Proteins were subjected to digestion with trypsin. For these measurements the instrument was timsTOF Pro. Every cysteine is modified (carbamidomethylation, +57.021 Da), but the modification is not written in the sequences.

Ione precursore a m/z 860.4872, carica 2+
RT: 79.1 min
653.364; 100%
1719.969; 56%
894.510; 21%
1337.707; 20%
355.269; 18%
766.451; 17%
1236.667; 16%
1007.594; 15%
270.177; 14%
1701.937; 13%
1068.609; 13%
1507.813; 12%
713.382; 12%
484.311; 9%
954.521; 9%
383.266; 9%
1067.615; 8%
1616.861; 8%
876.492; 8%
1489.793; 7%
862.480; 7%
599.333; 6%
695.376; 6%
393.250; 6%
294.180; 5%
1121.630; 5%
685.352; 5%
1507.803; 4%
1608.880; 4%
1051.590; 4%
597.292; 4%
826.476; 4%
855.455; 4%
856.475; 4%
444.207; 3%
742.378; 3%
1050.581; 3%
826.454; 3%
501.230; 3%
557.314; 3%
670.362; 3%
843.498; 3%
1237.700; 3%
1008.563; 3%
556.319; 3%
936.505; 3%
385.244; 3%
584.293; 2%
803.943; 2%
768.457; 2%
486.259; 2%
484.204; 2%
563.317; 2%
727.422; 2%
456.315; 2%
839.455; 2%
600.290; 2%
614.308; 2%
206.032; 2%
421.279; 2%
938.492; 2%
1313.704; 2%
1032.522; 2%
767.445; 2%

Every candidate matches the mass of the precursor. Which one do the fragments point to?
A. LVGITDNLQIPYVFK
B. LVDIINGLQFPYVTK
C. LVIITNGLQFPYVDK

A

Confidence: 99%
Annotation: 270.177 -> b3 | 294.180 -> y2 | 355.269 -> a4 | 383.266 -> b4 | 393.250 -> y3 | 444.207 -> internal-ITDN | 456.315 -> a5 | 484.311 -> b5 | 556.319 -> y4 | 599.333 -> b6 | 653.364 -> y5 | 695.376 -> b7-H2O | 713.382 -> b7 | 766.451 -> y6 | 803.943 -> y14++ | 826.476 -> b8 | 894.510 -> y7 | 936.505 -> b9-H2O | 954.521 -> b9 | 1007.594 -> y8 | 1050.581 -> b10-NH3 | 1051.590 -> b10-NH3 M+1 | 1067.615 -> b10 | 1121.630 -> y9 | 1236.667 -> y10 | 1337.707 -> y11 | 1489.793 -> y13-H2O | 1507.813 -> y13 | 1719.969 -> p